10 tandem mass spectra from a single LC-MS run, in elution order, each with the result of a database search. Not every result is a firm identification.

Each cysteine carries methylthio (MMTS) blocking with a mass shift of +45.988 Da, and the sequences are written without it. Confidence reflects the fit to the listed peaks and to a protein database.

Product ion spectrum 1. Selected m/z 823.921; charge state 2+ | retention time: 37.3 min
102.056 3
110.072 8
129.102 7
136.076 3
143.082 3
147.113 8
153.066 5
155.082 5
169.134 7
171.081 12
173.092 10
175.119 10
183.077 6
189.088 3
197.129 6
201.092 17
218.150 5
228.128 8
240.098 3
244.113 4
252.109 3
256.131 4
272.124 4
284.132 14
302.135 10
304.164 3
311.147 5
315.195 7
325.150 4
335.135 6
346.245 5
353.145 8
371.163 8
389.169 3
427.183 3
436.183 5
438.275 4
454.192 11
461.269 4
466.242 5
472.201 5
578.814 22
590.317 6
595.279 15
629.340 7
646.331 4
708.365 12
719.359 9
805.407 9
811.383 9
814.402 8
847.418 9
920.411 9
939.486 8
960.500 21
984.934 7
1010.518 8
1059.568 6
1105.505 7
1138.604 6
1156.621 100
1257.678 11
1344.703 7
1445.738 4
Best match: EATSTPVLQEEDKAK selected as M+1
Confidence: 0.99
Molecular formula: C69H116N18O28
Matched intensity: 53%
Cleavages seen: 13 of 14
Observed mass: 1645.827 Da (M+1 peak)
Order not shown by the fragments: E1-A2
Peak assignments:
102.056 3 a1
110.072 8 ?
129.102 7 y1-H2O
136.076 3 ?
143.082 3 ?
147.113 8 y1
153.066 5 ?
155.082 5 ?
169.134 7 int PV-CO
171.081 12 ?
173.092 10 a2
175.119 10 ?
183.077 6 b2-H2O
189.088 3 int TS
197.129 6 int PV
201.092 17 ?
218.150 5 y2
228.128 8 ?
240.098 3 ?
244.113 4 ?
252.109 3 ?
256.131 4 ?
272.124 4 ?
284.132 14 ?
302.135 10 b3
304.164 3 ?
311.147 5 ?
315.195 7 ?
325.150 4 ?
335.135 6 ?
346.245 5 y3
353.145 8 ?
371.163 8 ?
389.169 3 b4
427.183 3 ?
436.183 5 ?
438.275 4 int PVLQ
454.192 11 ?
461.269 4 y4
466.242 5 ?
472.201 5 b5-H2O
578.814 22 y10^2+
590.317 6 y5
595.279 15 ?
629.340 7 y11^2+
646.331 4 ?
708.365 12 ?
719.359 9 y6
805.407 9 ?
811.383 9 ?
814.402 8 ?
847.418 9 y7
920.411 9 ?
939.486 8 ?
960.500 21 y8
984.934 7 ?
1010.518 8 ?
1059.568 6 y9
1105.505 7 ?
1138.604 6 y10-H2O
1156.621 100 y10
1257.678 11 y11
1344.703 7 y12
1445.738 4 y13

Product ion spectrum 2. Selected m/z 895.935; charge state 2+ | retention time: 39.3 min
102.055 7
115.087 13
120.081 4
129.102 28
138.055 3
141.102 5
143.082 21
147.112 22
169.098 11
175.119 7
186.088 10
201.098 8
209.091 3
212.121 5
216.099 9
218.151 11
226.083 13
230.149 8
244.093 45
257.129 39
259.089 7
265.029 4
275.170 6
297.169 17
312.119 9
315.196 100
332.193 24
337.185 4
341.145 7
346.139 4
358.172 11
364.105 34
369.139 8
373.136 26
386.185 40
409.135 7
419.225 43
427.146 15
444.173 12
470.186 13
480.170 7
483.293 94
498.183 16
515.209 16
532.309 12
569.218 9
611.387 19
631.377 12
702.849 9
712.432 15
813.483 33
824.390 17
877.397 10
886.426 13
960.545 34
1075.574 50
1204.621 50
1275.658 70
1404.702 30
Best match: AANEEAEDFTTKPAPAK selected as M+1
Confidence: 0.99
Molecular formula: C77H120N20O29
Matched intensity: 62%
Cleavages seen: 12 of 16
Observed mass: 1789.855 Da (M+1 peak)
Order not shown by the fragments: N3-E4, P13-P15
Peak assignments:
102.055 7 imm E
115.087 13 a2
120.081 4 imm F
129.102 28 y1-H2O
138.055 3 ?
141.102 5 int PA-CO
143.082 21 b2
147.112 22 y1
169.098 11 int PA
175.119 7 ?
186.088 10 int AN
201.098 8 ?
209.091 3 ?
212.121 5 ?
216.099 9 int NE-CO
218.151 11 y2
226.083 13 int NE-H2O
230.149 8 int TK
244.093 45 int NE
257.129 39 ?
259.089 7 ?
265.029 4 ?
275.170 6 ?
297.169 17 ?
312.119 9 ?
315.196 100 ?
332.193 24 ?
337.185 4 int PAPA
341.145 7 ?
346.139 4 ?
358.172 11 ?
364.105 34 ?
369.139 8 b4-NH3
373.136 26 int NEE
386.185 40 ?
409.135 7 ?
419.225 43 ?
427.146 15 ?
444.173 12 int ANEE
470.186 13 ?
480.170 7 ?
483.293 94 y5
498.183 16 b5-NH3
515.209 16 b5
532.309 12 ?
569.218 9 b6-NH3
611.387 19 y6
631.377 12 ?
702.849 9 y13^2+
712.432 15 y7
813.483 33 y8
824.390 17 y15^2+
877.397 10 ?
886.426 13 parent-H2O^2+
960.545 34 y9
1075.574 50 y10
1204.621 50 y11
1275.658 70 y12
1404.702 30 y13

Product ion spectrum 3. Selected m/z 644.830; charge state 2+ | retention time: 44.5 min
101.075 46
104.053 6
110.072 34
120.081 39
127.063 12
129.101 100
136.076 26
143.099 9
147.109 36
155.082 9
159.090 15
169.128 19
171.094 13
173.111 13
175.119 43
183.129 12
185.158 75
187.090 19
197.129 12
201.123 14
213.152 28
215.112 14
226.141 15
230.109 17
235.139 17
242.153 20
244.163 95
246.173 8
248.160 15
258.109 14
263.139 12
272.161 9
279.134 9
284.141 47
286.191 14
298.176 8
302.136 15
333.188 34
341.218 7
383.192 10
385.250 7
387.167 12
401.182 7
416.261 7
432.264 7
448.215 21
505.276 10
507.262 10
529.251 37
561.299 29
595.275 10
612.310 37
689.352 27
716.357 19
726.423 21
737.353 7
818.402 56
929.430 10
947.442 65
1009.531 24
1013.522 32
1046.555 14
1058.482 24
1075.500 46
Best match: VLQEEQLDASR selected as M+1
Confidence: 0.99
Molecular formula: C53H90N16O21
Matched intensity: 27%
Cleavages seen: 8 of 10
Observed mass: 1287.645 Da (M+1 peak)
Order not shown by the fragments: V1-L2, A9-S10
Peak assignments:
101.075 46 ?
104.053 6 ?
110.072 34 ?
120.081 39 ?
127.063 12 ?
129.101 100 ?
136.076 26 ?
143.099 9 ?
147.109 36 ?
155.082 9 ?
159.090 15 ?
169.128 19 ?
171.094 13 ?
173.111 13 ?
175.119 43 y1
183.129 12 ?
185.158 75 ?
187.090 19 ?
197.129 12 ?
201.123 14 ?
213.152 28 ?
215.112 14 ?
226.141 15 ?
230.109 17 ?
235.139 17 ?
242.153 20 ?
244.163 95 ?
246.173 8 ?
248.160 15 ?
258.109 14 ?
263.139 12 ?
272.161 9 ?
279.134 9 ?
284.141 47 ?
286.191 14 ?
298.176 8 ?
302.136 15 ?
333.188 34 y3
341.218 7 b3
383.192 10 ?
385.250 7 ?
387.167 12 ?
401.182 7 ?
416.261 7 ?
432.264 7 ?
448.215 21 y4
505.276 10 ?
507.262 10 ?
529.251 37 y9-H2O^2+
561.299 29 y5
595.275 10 ?
612.310 37 ?
689.352 27 y6
716.357 19 ?
726.423 21 ?
737.353 7 ?
818.402 56 y7
929.430 10 y8-H2O
947.442 65 y8
1009.531 24 ?
1013.522 32 ?
1046.555 14 ?
1058.482 24 y9-NH3
1075.500 46 y9

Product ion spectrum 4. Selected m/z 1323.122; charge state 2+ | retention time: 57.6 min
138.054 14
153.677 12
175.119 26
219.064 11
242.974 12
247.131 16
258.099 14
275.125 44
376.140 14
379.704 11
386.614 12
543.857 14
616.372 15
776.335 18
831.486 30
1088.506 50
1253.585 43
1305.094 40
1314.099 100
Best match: HHNQSTAINLNNPDSQSMHLETR selected as M+1
Confidence: 0.60
Observed mass: 2644.229 Da (M+1 peak)
Peak assignments:
138.054 14 ?
153.677 12 ?
175.119 26 y1
219.064 11 ?
242.974 12 ?
247.131 16 a2
258.099 14 ?
275.125 44 b2
376.140 14 ?
379.704 11 ?
386.614 12 ?
543.857 14 ?
616.372 15 ?
776.335 18 b7
831.486 30 ?
1088.506 50 y9
1253.585 43 ?
1305.094 40 ?
1314.099 100 parent-NH3^2+

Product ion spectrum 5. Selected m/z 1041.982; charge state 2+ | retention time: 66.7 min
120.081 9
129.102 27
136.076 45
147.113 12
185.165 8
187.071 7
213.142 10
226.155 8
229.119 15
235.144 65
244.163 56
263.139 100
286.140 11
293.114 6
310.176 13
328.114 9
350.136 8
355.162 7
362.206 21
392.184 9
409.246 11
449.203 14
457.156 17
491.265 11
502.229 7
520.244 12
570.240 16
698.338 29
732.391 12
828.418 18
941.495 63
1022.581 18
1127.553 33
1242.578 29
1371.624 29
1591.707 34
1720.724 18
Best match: VYVEGYEDGEPDDELKPK selected as M+1
Confidence: 0.99
Molecular formula: C92H136N20O35
Matched intensity: 82%
Cleavages seen: 9 of 17
Observed mass: 2081.949 Da (M+1 peak)
Order not shown by the fragments: V1-Y2, G5-Y6, G9-E10, P11-K16
Peak assignments:
120.081 9 ?
129.102 27 y1-H2O
136.076 45 imm Y
147.113 12 y1
185.165 8 ?
187.071 7 int EG
213.142 10 ?
226.155 8 y2-H2O
229.119 15 int VE
235.144 65 a2
244.163 56 y2
263.139 100 b2
286.140 11 int VEG
293.114 6 int YE
310.176 13 ?
328.114 9 int PDD
350.136 8 int EGY
355.162 7 ?
362.206 21 b3
392.184 9 ?
409.246 11 ?
449.203 14 int YVEG
457.156 17 int EPDD
491.265 11 ?
502.229 7 ?
520.244 12 ?
570.240 16 int PDDEL
698.338 29 int PDDELK
732.391 12 ?
828.418 18 ?
941.495 63 y8
1022.581 18 ?
1127.553 33 y10
1242.578 29 y11
1371.624 29 y12
1591.707 34 y14
1720.724 18 y15

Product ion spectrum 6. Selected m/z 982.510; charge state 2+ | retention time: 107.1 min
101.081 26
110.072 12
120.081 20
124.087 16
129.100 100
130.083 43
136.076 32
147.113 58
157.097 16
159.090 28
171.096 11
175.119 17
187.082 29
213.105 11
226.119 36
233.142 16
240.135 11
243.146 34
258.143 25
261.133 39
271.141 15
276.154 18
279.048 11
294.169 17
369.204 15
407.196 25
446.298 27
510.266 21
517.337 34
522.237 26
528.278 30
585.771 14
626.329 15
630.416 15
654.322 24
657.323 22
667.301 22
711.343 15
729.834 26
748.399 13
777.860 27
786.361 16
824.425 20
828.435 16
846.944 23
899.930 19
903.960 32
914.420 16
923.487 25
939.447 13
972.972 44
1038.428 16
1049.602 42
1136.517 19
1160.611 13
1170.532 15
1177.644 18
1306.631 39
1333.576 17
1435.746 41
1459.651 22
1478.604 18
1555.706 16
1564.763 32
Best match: GVNKEEEQGAQYIASVLK selected as M+1
Confidence: 0.99
Molecular formula: C85H139N23O30
Matched intensity: 48%
Cleavages seen: 12 of 17
Observed mass: 1963.005 Da (M+1 peak)
Order not shown by the fragments: G1-V2, G9-Q11, S15-L17
Peak assignments:
101.081 26 ?
110.072 12 ?
120.081 20 ?
124.087 16 ?
129.100 100 a2
130.083 43 ?
136.076 32 imm Y
147.113 58 y1
157.097 16 b2
159.090 28 ?
171.096 11 ?
175.119 17 ?
187.082 29 ?
213.105 11 ?
226.119 36 ?
233.142 16 ?
240.135 11 int KE-H2O
243.146 34 a3
258.143 25 int KE
261.133 39 ?
271.141 15 b3
276.154 18 ?
279.048 11 ?
294.169 17 ?
369.204 15 ?
407.196 25 ?
446.298 27 y4
510.266 21 b5-H2O
517.337 34 y5
522.237 26 ?
528.278 30 b5
585.771 14 b11^2+
626.329 15 ?
630.416 15 y6
654.322 24 ?
657.323 22 b6
667.301 22 b12^2+
711.343 15 ?
729.834 26 ?
748.399 13 ?
777.860 27 ?
786.361 16 b7
824.425 20 ?
828.435 16 ?
846.944 23 y15^2+
899.930 19 ?
903.960 32 y16^2+
914.420 16 b8
923.487 25 ?
939.447 13 ?
972.972 44 ?
1038.428 16 ?
1049.602 42 y10
1136.517 19 ?
1160.611 13 y11-NH3
1170.532 15 b11
1177.644 18 y11
1306.631 39 ?
1333.576 17 b12
1435.746 41 y13
1459.651 22 ?
1478.604 18 ?
1555.706 16 ?
1564.763 32 y14

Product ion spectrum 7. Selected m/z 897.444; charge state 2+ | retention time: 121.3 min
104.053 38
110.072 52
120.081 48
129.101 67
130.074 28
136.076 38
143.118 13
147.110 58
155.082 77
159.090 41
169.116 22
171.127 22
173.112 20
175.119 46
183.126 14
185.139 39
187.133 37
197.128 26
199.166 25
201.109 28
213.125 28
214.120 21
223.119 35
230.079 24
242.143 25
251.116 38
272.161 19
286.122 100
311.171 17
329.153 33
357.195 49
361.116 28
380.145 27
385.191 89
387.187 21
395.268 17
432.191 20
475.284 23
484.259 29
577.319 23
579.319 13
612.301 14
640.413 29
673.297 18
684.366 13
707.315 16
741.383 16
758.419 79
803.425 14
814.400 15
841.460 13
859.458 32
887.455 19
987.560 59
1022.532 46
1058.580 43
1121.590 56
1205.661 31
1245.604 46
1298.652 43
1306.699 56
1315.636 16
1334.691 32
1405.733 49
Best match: MN[+0.9840]NVNVVYTPWTNLK
Confidence: 0.65
Alternative assignments: MNN[+0.9840]VNVVYTPWTNLK [0.30]
Observed mass: 1792.873 Da
Peak assignments, taking the likeliest candidate:
104.053 38 imm M
110.072 52 ?
120.081 48 ?
129.101 67 y1-H2O
130.074 28 ?
136.076 38 imm Y
143.118 13 ?
147.110 58 y1
155.082 77 ?
159.090 41 imm W
169.116 22 ?
171.127 22 ?
173.112 20 ?
175.119 46 ?
183.126 14 ?
185.139 39 ?
187.133 37 ?
197.128 26 ?
199.166 25 ?
201.109 28 ?
213.125 28 ?
214.120 21 ?
223.119 35 ?
230.079 24 ?
242.143 25 ?
251.116 38 ?
272.161 19 ?
286.122 100 ?
311.171 17 ?
329.153 33 ?
357.195 49 ?
361.116 28 b3
380.145 27 ?
385.191 89 ?
387.187 21 ?
395.268 17 ?
432.191 20 ?
475.284 23 y4
484.259 29 ?
577.319 23 ?
579.319 13 ?
612.301 14 ?
640.413 29 ?
673.297 18 b6
684.366 13 ?
707.315 16 ?
741.383 16 y6-NH3
758.419 79 y6
803.425 14 ?
814.400 15 ?
841.460 13 y7-H2O
859.458 32 y7
887.455 19 ?
987.560 59 ?
1022.532 46 y8
1058.580 43 ?
1121.590 56 y9
1205.661 31 ?
1245.604 46 ?
1298.652 43 ?
1306.699 56 ?
1315.636 16 ?
1334.691 32 y11
1405.733 49 ?

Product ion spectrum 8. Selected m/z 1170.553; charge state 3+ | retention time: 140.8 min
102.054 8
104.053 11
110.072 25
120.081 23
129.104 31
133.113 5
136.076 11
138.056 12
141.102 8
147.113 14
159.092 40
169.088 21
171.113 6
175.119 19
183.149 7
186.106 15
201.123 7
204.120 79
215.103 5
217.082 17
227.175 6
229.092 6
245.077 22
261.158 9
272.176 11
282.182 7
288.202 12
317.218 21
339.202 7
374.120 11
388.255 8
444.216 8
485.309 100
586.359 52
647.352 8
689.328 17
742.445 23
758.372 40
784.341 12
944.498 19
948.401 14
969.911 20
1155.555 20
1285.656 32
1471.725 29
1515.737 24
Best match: DEEPGTYRPYDLGQEMGVWINNSDGVTPAIGK selected as M+1
Confidence: 0.90
Molecular formula: C153H230N40O53S
Matched intensity: 53%
Cleavages seen: 12 of 31
Observed mass: 3508.637 Da (M+1 peak)
Order not shown by the fragments: D1-E2, P4-R8, P9-G17, V18-W19, I20-N22, S23-D24, G25-V26, I30-G31
Peak assignments:
102.054 8 imm E
104.053 11 imm M
110.072 25 ?
120.081 23 ?
129.104 31 ?
133.113 5 ?
136.076 11 imm Y
138.056 12 ?
141.102 8 ?
147.113 14 y1
159.092 40 imm W
169.088 21 ?
171.113 6 int LG
175.119 19 ?
183.149 7 ?
186.106 15 ?
201.123 7 int VT
204.120 79 ?
215.103 5 ?
217.082 17 a2
227.175 6 ?
229.092 6 int NN
245.077 22 b2
261.158 9 ?
272.176 11 ?
282.182 7 int PAI
288.202 12 ?
317.218 21 y3
339.202 7 int PAIG
374.120 11 b3
388.255 8 y4
444.216 8 ?
485.309 100 y5
586.359 52 y6
647.352 8 ?
689.328 17 ?
742.445 23 y8
758.372 40 ?
784.341 12 ?
944.498 19 y10
948.401 14 b8
969.911 20 b17^2+
1155.555 20 y12-NH3
1285.656 32 y13
1471.725 29 ?
1515.737 24 ?

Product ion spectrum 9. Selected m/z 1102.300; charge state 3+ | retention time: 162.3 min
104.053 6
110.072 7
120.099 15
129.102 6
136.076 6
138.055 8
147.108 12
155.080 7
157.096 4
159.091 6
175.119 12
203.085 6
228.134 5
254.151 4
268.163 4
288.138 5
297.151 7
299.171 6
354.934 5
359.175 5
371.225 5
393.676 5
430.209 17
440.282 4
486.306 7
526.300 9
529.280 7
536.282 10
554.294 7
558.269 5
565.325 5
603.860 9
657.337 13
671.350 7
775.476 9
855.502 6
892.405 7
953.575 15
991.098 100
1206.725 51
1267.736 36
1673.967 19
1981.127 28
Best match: GVMAAVGALPAGAGSLPPLPTLGVPGVPELKPLTR selected as M+1
Confidence: 0.90
Molecular formula: C151H255N39O41S
Matched intensity: 71%
Cleavages seen: 13 of 34
Observed mass: 3303.878 Da (M+1 peak)
Order not shown by the fragments: G1-V2, G7-A8, P10-L16, P17-L19, P20-V24, P25-V27, P28-K31, P32-T34
Peak assignments:
104.053 6 imm M
110.072 7 ?
120.099 15 ?
129.102 6 a2
136.076 6 ?
138.055 8 ?
147.108 12 ?
155.080 7 int PG
157.096 4 b2
159.091 6 ?
175.119 12 y1
203.085 6 int MA
228.134 5 int AVG
254.151 4 int GVP
268.163 4 ?
288.138 5 b3
297.151 7 ?
299.171 6 int AAVG
354.934 5 ?
359.175 5 b4
371.225 5 ?
393.676 5 ?
430.209 17 b5
440.282 4 ?
486.306 7 y4
526.300 9 ?
529.280 7 b6
536.282 10 ?
554.294 7 ?
558.269 5 ?
565.325 5 ?
603.860 9 y11^2+
657.337 13 b8
671.350 7 ?
775.476 9 ?
855.502 6 ?
892.405 7 ?
953.575 15 y8
991.098 100 y19^2+
1206.725 51 y11
1267.736 36 y26^2+
1673.967 19 y16
1981.127 28 b23-H2O

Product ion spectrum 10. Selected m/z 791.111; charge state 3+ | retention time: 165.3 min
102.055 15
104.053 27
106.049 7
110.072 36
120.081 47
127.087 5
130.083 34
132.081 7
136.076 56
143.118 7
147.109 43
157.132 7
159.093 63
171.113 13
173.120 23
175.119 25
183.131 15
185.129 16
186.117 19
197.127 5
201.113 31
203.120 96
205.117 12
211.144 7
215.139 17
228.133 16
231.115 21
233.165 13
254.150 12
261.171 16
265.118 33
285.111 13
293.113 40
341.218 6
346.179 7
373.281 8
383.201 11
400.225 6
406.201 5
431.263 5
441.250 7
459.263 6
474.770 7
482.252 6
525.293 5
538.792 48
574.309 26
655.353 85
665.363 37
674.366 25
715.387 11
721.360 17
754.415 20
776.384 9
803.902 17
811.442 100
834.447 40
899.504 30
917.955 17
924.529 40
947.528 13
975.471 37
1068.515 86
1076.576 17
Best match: AGGHLDGILLEAVTVLGVPSAPQR selected as M+1
Confidence: 0.99
Molecular formula: C105H176N30O32
Matched intensity: 37%
Cleavages seen: 12 of 23
Observed mass: 2370.311 Da (M+1 peak)
Order not shown by the fragments: A1-I8, V13-T14, P19-A21, P22-Q23
Peak assignments:
102.055 15 imm E
104.053 27 ?
106.049 7 ?
110.072 36 imm H
120.081 47 ?
127.087 5 ?
130.083 34 ?
132.081 7 ?
136.076 56 ?
143.118 7 ?
147.109 43 ?
157.132 7 ?
159.093 63 ?
171.113 13 ?
173.120 23 ?
175.119 25 y1
183.131 15 ?
185.129 16 ?
186.117 19 ?
197.127 5 ?
201.113 31 ?
203.120 96 ?
205.117 12 ?
211.144 7 ?
215.139 17 ?
228.133 16 ?
231.115 21 ?
233.165 13 ?
254.150 12 int GVP
261.171 16 ?
265.118 33 ?
285.111 13 ?
293.113 40 ?
341.218 6 ?
346.179 7 ?
373.281 8 ?
383.201 11 y3-NH3
400.225 6 y3
406.201 5 ?
431.263 5 ?
441.250 7 ?
459.263 6 ?
474.770 7 ?
482.252 6 ?
525.293 5 ?
538.792 48 b11^2+
574.309 26 b12^2+
655.353 85 y6
665.363 37 b14-H2O^2+
674.366 25 b14^2+
715.387 11 ?
721.360 17 b8
754.415 20 y7
776.384 9 ?
803.902 17 ?
811.442 100 y8
834.447 40 b9
899.504 30 ?
917.955 17 ?
924.529 40 y9
947.528 13 b10
975.471 37 ?
1068.515 86 ?
1076.576 17 b11

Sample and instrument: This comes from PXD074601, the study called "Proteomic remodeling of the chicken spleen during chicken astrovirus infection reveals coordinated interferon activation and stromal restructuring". The specimen is from Gallus gallus. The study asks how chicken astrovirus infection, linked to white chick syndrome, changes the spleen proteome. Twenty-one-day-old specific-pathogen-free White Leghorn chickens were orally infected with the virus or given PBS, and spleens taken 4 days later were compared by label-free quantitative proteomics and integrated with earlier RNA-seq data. Conditions of this sample: strain: specific-pathogen-free White Leghorn; material: spleen; time: 4 days post-infection. The peptides result from digestion with trypsin. Acquisition was done on Q Exactive.